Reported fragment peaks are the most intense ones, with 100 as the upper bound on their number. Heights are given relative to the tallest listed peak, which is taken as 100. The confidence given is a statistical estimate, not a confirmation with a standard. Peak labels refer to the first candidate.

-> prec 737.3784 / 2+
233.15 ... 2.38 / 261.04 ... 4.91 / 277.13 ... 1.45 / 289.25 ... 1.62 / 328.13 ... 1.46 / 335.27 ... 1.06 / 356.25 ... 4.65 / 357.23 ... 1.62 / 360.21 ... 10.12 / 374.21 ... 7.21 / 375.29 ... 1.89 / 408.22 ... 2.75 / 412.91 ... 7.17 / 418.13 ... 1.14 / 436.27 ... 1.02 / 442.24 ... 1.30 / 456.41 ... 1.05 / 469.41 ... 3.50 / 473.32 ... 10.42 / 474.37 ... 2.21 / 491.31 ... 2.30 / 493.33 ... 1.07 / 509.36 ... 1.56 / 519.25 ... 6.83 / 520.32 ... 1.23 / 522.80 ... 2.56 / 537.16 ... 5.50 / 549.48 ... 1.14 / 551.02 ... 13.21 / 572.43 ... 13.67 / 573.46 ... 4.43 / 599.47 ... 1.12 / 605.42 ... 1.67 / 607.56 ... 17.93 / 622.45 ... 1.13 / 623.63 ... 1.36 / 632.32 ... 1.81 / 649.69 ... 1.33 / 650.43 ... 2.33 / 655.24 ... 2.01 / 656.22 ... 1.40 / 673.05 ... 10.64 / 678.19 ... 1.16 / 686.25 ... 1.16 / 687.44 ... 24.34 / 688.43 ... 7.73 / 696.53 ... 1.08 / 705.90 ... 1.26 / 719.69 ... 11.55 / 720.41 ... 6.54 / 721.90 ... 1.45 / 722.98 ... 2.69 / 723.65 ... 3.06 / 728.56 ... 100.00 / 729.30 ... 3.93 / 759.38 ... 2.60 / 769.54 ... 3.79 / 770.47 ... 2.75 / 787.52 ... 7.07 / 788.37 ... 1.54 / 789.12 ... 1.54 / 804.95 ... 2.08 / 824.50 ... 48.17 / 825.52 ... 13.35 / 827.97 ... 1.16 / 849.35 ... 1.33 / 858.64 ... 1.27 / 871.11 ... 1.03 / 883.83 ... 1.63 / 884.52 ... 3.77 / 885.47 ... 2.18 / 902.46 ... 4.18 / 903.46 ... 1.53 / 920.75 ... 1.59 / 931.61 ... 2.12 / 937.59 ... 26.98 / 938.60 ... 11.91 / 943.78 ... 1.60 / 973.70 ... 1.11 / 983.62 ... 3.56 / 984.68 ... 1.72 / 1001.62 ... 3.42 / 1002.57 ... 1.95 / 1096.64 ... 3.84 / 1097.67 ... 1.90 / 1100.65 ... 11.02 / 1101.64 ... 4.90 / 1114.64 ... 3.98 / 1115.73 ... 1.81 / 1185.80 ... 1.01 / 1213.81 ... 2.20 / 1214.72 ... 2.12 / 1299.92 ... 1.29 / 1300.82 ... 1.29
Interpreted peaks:
360.21 y3
473.32 y4
572.43 y5
687.44 y6
824.50 y7
412.91 y7²⁺
937.59 y8
469.41 y8²⁺
1100.65 y9
551.02 y9²⁺
1213.81 y10
607.56 y10²⁺
673.05 y11²⁺
261.04 b2
374.21 b3
537.16 b4
650.43 b5
787.52 b6
902.46 b7
1001.62 b8
1114.64 b9
356.25 b3-H2O
519.25 b4-H2O
769.54 b6-H2O
884.52 b7-H2O
983.62 b8-H2O
1096.64 b9-H2O
233.15 a2
728.56 prec-H2O²⁺
357.23 b3-H2O 13C
375.29 b3 13C
474.37 y4 13C
520.32 b4-H2O 13C
573.46 y5 13C
688.43 y6 13C
788.37 b6 13C
825.52 y7 13C
903.46 b7 13C
938.60 y8 13C
984.68 b8-H2O 13C
1002.57 b8 13C
1097.67 b9-H2O 13C
1101.64 y9 13C
1115.73 b9 13C
1214.72 y10 13C
Matches:
* EMLYLHDVIANR - 0.99
Molecular formula: C65H104N18O19S
Calculated mass: 1472.7446 Da
Share of listed intensity explained: 82%
Bond coverage: 9 of 11
Organism: Trypanosoma brucei

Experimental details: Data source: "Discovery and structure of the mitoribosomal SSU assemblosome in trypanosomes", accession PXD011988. Biological source: Trypanosoma brucei brucei TREU927. The enzyme used for digestion was trypsin. The instrument in this experiment was LTQ Orbitrap Elite. Fragment masses are of low resolution, good to about 0.5 m/z.